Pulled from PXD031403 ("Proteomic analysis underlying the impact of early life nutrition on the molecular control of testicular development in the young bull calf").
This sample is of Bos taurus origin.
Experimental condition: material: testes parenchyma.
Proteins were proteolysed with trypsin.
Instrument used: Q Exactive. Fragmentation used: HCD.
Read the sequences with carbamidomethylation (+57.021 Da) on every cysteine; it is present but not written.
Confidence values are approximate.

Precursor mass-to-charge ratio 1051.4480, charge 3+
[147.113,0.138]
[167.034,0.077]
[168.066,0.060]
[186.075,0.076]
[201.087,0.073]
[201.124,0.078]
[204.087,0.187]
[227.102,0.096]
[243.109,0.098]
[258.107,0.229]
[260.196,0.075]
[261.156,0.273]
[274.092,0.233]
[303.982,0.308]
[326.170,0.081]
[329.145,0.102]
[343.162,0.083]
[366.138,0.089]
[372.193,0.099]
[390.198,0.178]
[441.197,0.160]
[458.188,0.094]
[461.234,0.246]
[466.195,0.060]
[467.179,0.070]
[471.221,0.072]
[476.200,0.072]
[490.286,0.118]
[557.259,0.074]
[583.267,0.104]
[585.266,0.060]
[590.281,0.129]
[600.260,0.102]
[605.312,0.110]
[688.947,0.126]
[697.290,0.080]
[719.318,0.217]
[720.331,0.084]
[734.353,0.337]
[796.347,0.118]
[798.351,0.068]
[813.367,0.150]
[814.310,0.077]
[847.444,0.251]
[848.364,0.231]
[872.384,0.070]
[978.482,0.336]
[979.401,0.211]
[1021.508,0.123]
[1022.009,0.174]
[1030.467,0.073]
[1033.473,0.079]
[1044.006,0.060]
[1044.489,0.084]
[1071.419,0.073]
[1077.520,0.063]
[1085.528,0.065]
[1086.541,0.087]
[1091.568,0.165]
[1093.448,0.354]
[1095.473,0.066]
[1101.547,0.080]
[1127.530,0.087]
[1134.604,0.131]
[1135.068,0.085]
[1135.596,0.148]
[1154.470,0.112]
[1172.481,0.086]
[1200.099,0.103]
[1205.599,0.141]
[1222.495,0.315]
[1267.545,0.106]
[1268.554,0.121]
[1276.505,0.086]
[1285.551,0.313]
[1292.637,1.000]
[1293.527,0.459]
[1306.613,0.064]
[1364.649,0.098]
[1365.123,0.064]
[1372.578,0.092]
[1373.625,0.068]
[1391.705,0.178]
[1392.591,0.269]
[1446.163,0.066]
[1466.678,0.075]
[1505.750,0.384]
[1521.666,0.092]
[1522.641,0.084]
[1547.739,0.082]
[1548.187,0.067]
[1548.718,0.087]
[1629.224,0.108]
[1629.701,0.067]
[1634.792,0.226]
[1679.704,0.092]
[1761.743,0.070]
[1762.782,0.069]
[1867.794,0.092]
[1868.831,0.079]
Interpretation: QEPEVN(+0.98)GGSGDTISTGTEVAENMEEEAENK (90%)
Modifications: deamidation on N6; Molecular formula: C125H198N34O59S; Mass error: -1.2 ppm; Backbone bonds with an ion: 19 of 29; Protein's organism: Bos taurus; Order not fixed by the main ion series: Q1-E2, P3-V5, N6-D11, G16-E18
Annotation: 147.113 y1; 258.107 b2; 261.156 y2; 326.170 internal PEV; 329.145 internal VN(+0.98)GG; 372.193 y3-H2O; 390.198 y3; 441.197 internal PEVN(+0.98); 461.234 y4; 466.195 b4-H2O; 467.179 b4-NH3; 583.267 b5; 590.281 y5; 719.318 y6; 848.364 y7; 979.401 y8; 1071.419 b11; 1093.448 y9; 1154.470 b12-H2O; 1172.481 b12; 1222.495 y10; 1267.545 b13-H2O; 1268.554 b13-H2O 13C; 1276.505 y11-NH3; 1285.551 b13; 1293.527 y11; 1372.578 b14; 1392.591 y12; 1679.704 y15; 1867.794 y17